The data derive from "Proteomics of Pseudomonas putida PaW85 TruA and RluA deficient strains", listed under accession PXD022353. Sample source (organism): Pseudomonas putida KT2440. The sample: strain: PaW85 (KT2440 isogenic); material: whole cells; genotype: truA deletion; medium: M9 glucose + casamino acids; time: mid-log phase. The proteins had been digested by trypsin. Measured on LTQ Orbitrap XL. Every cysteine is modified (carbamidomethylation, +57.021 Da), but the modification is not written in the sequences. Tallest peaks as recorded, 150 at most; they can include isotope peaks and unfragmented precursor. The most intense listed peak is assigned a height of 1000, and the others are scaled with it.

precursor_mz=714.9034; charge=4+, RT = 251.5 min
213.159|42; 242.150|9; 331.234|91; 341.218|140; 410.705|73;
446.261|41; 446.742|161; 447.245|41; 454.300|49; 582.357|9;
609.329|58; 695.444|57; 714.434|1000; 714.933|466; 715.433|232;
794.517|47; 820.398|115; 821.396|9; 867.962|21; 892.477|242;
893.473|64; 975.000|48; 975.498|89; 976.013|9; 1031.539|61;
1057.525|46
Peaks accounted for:
- b2, 213.159
- internal IGA, 242.150
- y3, 331.234
- b3, 341.218
- b4, 454.300
- b7, 695.444
- b8, 794.517
- y17^2, 975.498
Call: IVQIIGAVIDVEFPRDSVPSIYNALK (prob. 0.90)
Molecular formula: C132H214N32O38
Calculated mass: 2855.5797 Da
Intensity explained: 16%
Bond coverage: 7 of 25
Measured neutral mass: 2855.584 Da